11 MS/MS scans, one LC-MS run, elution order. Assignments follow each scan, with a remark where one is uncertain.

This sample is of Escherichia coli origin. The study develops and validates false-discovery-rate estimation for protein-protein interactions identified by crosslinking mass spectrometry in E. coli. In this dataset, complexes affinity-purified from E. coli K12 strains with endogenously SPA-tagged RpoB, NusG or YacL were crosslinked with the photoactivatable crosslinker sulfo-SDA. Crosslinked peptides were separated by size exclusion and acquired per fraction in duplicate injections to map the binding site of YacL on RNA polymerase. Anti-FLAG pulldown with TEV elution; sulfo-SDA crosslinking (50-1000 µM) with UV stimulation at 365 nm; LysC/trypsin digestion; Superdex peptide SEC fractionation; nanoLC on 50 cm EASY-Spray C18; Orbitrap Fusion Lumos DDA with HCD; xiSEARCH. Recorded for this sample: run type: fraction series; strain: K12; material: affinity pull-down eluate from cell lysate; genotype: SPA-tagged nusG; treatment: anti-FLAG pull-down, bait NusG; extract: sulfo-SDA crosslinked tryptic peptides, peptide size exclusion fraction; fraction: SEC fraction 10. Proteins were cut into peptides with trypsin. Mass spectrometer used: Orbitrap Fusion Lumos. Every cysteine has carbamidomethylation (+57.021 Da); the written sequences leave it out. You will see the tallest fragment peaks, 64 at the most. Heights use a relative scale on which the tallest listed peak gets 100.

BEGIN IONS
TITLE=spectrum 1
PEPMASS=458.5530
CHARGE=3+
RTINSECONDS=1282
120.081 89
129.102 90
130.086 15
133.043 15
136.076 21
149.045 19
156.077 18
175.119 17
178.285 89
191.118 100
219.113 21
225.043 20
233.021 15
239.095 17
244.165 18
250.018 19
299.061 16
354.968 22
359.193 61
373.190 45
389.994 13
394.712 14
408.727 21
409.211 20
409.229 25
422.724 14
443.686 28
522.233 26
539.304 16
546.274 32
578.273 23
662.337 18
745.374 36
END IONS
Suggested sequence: none found

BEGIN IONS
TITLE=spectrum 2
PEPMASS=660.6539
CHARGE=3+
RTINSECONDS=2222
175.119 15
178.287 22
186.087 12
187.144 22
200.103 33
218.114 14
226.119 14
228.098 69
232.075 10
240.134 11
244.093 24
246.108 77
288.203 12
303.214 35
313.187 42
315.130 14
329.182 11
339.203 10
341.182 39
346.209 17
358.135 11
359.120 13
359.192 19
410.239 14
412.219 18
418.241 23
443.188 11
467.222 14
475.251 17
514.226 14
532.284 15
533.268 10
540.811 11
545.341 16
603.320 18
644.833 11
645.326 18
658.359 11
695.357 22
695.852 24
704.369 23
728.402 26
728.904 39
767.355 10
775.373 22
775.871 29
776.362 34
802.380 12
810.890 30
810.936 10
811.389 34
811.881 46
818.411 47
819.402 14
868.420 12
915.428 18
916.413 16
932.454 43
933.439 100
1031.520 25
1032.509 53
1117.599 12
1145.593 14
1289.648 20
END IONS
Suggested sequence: unknown

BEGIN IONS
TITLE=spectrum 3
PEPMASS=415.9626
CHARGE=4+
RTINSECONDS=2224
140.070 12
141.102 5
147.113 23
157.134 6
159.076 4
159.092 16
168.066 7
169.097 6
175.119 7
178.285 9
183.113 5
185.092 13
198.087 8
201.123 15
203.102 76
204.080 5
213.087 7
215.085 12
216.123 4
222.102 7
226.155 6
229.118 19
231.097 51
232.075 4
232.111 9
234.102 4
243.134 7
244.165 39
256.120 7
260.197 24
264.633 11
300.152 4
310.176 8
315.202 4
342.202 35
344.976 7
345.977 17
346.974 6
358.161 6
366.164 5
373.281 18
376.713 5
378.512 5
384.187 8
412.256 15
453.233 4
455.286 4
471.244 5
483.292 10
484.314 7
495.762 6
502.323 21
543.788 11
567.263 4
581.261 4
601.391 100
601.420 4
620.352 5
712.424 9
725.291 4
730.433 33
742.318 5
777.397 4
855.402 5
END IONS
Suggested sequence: no peptide assigned

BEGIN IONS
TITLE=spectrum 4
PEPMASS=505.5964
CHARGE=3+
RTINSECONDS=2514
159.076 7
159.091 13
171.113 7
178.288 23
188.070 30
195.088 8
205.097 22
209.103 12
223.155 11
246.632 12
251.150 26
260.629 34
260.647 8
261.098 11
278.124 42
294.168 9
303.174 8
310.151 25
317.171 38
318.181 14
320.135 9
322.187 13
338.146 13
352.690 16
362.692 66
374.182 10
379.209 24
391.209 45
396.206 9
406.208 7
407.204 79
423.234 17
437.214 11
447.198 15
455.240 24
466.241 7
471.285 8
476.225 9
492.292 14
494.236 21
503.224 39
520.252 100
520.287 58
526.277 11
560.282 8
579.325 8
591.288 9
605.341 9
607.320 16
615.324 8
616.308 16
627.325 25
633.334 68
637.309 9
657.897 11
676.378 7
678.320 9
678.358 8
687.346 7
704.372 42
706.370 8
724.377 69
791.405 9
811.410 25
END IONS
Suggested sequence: unidentified

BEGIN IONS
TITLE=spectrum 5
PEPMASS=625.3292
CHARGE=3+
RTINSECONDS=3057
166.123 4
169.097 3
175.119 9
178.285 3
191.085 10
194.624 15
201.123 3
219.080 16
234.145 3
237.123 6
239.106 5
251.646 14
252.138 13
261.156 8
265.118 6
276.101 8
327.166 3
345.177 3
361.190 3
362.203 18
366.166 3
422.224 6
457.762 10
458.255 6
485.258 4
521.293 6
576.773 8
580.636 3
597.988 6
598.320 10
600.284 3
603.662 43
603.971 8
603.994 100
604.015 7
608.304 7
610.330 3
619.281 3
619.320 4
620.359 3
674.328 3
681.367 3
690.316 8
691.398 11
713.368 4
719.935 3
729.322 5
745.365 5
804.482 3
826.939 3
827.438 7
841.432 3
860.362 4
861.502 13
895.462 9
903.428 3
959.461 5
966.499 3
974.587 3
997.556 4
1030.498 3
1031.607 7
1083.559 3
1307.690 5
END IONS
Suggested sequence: no reliable match

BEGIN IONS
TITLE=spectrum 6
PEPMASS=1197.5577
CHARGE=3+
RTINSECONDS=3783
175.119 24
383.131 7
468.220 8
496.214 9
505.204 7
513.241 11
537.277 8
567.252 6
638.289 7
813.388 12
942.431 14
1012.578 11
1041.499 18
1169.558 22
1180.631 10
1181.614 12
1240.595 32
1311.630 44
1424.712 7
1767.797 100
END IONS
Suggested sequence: no reliable match

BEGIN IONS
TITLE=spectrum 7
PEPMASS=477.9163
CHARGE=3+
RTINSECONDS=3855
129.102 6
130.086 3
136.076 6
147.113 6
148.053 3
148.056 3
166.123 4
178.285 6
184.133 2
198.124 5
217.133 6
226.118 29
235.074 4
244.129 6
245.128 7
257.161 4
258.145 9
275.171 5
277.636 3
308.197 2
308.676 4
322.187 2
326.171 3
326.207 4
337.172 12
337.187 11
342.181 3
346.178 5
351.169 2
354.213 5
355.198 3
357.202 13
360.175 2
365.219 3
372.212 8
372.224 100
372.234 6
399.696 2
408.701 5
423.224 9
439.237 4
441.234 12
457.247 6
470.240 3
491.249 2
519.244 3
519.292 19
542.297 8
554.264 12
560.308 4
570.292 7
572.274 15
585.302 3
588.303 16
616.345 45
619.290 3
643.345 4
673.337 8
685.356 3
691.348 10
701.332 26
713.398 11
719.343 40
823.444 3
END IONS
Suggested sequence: VGSFNPDVRNAQK
Conf.: weak, 60%
Close rivals: other (weak, 40%)
Peak labels:
129.10  a2
130.09  y1-17
147.11  y1
226.12  b3-18
244.13  b3
257.16  y2-18
258.15  y2-17
275.17  y2
308.68  y5^2

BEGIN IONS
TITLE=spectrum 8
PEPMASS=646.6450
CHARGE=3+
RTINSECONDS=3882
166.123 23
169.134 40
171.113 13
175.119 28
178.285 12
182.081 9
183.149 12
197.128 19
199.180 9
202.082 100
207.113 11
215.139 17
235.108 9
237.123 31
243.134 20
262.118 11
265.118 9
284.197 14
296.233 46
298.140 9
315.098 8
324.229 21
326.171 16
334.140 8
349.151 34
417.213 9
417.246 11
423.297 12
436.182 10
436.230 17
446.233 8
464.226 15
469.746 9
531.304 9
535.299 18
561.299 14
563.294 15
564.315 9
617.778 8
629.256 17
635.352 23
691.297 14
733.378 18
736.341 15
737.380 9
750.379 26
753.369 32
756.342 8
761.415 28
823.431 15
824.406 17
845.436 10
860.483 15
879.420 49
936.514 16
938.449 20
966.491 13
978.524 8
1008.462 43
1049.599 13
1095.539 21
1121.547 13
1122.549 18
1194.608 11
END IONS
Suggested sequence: no peptide assigned

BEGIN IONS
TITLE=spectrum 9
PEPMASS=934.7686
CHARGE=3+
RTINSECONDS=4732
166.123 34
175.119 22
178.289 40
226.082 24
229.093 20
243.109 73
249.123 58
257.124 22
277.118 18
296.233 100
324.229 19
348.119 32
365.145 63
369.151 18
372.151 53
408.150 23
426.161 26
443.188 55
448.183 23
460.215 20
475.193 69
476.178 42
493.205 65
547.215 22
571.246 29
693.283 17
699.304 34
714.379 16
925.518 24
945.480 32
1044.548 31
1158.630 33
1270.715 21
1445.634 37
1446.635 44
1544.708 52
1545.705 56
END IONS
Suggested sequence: unidentified

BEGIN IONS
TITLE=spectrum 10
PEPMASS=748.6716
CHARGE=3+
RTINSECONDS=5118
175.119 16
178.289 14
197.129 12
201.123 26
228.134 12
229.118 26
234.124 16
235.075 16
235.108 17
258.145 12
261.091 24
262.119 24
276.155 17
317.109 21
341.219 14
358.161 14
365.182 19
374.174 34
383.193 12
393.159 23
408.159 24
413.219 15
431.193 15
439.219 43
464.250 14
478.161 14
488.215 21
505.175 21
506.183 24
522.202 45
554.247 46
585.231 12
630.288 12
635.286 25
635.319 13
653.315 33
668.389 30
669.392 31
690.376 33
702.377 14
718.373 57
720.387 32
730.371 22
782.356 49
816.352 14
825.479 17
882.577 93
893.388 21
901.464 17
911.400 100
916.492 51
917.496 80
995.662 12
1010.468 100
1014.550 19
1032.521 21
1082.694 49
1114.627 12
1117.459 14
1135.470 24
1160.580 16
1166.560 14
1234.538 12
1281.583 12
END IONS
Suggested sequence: unassigned

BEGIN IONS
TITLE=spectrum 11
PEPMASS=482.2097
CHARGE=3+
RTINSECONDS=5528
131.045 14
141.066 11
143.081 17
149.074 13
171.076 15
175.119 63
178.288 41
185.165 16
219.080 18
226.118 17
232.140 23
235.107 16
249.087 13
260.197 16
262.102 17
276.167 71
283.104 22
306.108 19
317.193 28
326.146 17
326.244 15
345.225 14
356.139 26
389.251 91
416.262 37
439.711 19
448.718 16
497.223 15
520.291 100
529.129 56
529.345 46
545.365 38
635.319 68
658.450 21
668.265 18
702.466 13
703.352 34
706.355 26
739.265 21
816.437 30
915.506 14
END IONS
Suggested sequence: unidentified